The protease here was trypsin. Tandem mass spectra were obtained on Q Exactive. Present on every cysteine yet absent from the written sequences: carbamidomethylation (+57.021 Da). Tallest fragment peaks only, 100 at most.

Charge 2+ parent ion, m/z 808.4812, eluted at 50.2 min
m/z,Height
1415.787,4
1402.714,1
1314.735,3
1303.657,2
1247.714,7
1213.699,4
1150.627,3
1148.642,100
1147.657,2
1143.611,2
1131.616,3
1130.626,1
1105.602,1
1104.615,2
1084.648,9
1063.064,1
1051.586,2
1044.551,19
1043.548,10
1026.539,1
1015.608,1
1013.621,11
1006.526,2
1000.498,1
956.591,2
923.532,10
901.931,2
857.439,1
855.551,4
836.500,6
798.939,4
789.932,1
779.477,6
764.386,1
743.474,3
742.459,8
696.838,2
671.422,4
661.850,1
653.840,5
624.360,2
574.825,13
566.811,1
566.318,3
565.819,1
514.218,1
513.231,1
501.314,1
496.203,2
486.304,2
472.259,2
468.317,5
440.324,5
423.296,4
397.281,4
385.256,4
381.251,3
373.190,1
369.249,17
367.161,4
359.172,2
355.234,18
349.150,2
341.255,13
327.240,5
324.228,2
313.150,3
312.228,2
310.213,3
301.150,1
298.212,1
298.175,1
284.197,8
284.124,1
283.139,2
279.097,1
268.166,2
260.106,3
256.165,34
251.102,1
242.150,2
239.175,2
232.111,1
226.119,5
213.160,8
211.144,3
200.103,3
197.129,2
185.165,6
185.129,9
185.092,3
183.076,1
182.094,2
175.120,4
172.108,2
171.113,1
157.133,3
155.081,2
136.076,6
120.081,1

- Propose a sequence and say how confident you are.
  LAALVPQSGPPVTPLR (0.99)

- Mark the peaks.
  int(GP) at 155.081 | a2 at 157.133 | y1 at 175.120 | b2 at 185.129 | int(LV-CO) at 185.165 | int(VP) at 197.129 | int(PL) at 211.144 | int(LV) at 213.160 | int(PQ) at 226.119 | b3 at 256.165 | int(ALV) at 284.197 | int(PVT) at 298.175 | int(LVP) at 310.213 | int(PQS) at 313.150 | a4 at 341.255 | int(AALV) at 355.234 | b4 at 369.249 | int(ALVP) at 381.251 | y3 at 385.256 | a5 at 440.324 | b5 at 468.317 | y4 at 486.304 | y11-H2O^2+ at 565.819 | y11-NH3^2+ at 566.318 | y11^2+ at 574.825 | y12^2+ at 624.360 | y7 at 779.477 | y8 at 836.500 | y9 at 923.532 | y10 at 1051.586 | y11-H2O at 1130.626 | y11-NH3 at 1131.616 | y11 at 1148.642 | b13-H2O at 1213.699 | y12 at 1247.714
Probably mixed in: QATTEAGTIAGLNVLR, charge 2, m/z 807.94; its peaks: b2 at 200.103 | b3 at 301.150 | y4 at 501.314 | y6 at 671.422 | y7 at 742.459 | y9 at 956.591 | y11 at 1084.648 | y13 at 1314.735 | y14 at 1415.787